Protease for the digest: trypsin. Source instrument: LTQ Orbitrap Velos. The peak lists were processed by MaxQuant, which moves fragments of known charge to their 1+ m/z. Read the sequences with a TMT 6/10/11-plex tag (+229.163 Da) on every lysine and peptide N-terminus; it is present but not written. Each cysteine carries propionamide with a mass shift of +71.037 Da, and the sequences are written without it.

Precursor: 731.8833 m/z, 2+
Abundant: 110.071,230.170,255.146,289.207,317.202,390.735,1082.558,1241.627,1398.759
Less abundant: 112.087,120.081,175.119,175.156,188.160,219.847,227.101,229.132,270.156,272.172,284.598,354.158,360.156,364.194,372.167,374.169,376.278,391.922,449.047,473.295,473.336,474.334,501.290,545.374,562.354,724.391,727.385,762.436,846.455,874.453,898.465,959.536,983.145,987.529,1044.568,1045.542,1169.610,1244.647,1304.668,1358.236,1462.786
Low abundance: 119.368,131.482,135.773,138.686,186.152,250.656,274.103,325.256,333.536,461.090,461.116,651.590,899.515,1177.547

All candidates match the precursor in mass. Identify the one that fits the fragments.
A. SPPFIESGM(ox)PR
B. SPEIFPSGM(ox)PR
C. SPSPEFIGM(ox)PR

Candidate C.

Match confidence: high, 99%
Ions assigned: y1 (175.119), y2 (272.172), b1 (317.202), b3 (501.290), b5 (727.385), b6 (874.453), b7 (987.529), b8 (1044.568), y2-NH3 (255.146), a1 (289.207), a3 (473.295), a6 (846.455), a7 (959.536), internal-PEF (374.169), immonium R-NH3 (112.087), immonium F (120.081), intact tag (230.170)